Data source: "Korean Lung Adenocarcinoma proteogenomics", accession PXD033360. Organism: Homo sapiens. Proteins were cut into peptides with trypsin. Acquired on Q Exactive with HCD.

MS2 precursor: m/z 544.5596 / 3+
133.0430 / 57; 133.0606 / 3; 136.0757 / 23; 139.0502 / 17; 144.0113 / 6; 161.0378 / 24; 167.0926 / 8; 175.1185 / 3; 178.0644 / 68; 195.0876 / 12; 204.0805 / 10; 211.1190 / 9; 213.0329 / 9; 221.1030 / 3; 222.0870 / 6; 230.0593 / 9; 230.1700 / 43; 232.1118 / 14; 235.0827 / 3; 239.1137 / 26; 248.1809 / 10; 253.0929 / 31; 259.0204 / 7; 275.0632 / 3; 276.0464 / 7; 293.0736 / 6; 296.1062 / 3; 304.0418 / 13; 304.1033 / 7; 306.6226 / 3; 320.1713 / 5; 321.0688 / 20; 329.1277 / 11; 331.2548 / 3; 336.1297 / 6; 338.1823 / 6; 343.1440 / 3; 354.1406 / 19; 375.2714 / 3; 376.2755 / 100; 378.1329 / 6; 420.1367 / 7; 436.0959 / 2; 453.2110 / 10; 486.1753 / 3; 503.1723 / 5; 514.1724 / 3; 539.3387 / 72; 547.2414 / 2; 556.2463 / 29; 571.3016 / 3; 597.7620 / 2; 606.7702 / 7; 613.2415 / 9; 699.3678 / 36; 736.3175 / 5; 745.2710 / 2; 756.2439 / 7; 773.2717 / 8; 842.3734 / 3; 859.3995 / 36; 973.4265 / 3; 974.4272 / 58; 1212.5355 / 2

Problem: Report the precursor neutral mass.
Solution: By the relation M = (m/z − 1.00728) × 3, M is 1630.657 Da.

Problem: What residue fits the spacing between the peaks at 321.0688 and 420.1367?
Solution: The interval measures 99.0679 and matches valine (V), residue mass 99.0684.

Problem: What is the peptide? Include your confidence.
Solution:
- C[Carbamidomethyl]C[Carbamidomethyl]VTHDC[Carbamidomethyl]C[Carbamidomethyl]YK[TMT6plex], probability 99%

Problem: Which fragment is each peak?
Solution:
376.2755 y(1)
539.3387 y(2)
699.3678 y(3)
859.3995 y(4)
974.4272 y(5)
556.2463 y(6)++
1212.5355 y(7)
606.7702 y(7)++
736.3175 y(9)++
321.0688 b(2)
420.1367 b(3)
773.2717 b(6)
842.3734 y(4)-NH3
547.2414 y(6)-H2O++
597.7620 y(7)-H2O++
503.1723 b(4)-H2O
378.1329 b(6)-H2O++
133.0430 a(1)
293.0736 a(2)
745.2710 a(6)
211.1190 int(TH-CO)
221.1030 int(TH-H2O)
239.1137 int(TH)
253.0929 int(HD)
320.1713 int(VTH-H2O)
336.1297 int(THD-H2O)
338.1823 int(VTH)
354.1406 int(THD)
436.0959 int(DC[Carbamidomethyl]C[Carbamidomethyl])
453.2110 int(VTHD)
514.1724 int(THDC[Carbamidomethyl])
136.0757 immonium Y
230.1700 intact tag

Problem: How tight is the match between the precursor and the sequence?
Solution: The error is +0.4 ppm relative to the theoretical m/z of 544.5594.